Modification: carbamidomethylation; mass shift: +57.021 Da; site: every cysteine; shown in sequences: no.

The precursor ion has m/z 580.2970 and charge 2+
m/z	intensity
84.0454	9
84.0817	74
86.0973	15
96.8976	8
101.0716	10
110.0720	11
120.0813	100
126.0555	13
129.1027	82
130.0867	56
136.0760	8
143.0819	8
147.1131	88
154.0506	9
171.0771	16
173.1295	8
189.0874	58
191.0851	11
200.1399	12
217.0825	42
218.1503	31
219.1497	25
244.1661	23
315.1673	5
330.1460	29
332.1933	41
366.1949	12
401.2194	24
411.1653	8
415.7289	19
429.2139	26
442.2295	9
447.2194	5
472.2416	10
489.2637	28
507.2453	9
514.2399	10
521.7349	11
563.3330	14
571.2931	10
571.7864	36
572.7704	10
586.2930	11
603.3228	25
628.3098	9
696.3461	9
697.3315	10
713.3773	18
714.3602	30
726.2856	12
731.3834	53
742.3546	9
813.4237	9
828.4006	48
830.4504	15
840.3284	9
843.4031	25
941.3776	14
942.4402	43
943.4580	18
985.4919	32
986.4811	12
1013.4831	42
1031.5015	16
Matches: {"(pyro)-QAFVQRDNAK": "near certain"}
Mods: cyclisation to pyroglutamate on the N-terminus
Monoisotopic mass: 1158.5782 Da
Cleavages seen: 8 of 9
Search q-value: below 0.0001
Source protein: Electrogenic aspartate/glutamate antiporter SLC25A13, mitochondrial (Slc25a13, Q9QXX4)
Position in protein: 165-174
Stretches of unproven order: Q1-A2
Identified fragments: a1 at 84.0454 | immonium K-NH3 at 84.0817 | immonium Q at 101.0716 | immonium F at 120.0813 | y1-H2O at 129.1027 | y1-NH3 at 130.0867 | y1 at 147.1131 | y2-H2O at 200.1399 | y2 at 218.1503 | y3-NH3 at 315.1673 | b3 at 330.1460 | y3 at 332.1933 | y6++ at 366.1949 | a4 at 401.2194 | y7++ at 415.7289 | b4 at 429.2139 | y4 at 447.2194 | y8++ at 489.2637 | b9++ at 507.2453 | QRDN internal at 514.2399 | prec-H2O++ at 571.2931 | prec-NH3++ at 571.7864 | y5-NH3 at 586.2930 | y5 at 603.3228 | b6-NH3 at 696.3461 | b6 at 713.3773 | y6-NH3 at 714.3602 | y6 at 731.3834 | y7-NH3 at 813.4237 | b7 at 828.4006 | y7 at 830.4504 | b8 at 942.4402 | a9 at 985.4919 | b9 at 1013.4831

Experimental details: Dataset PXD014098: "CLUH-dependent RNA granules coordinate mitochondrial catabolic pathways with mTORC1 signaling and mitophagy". Organism: Mus musculus. The sample: material: primary hepatocytes; genotype: liver-specific Cluh knockout. Protein digestion was performed with trypsin. Mass spectrometer Q Exactive, fragmentation HCD.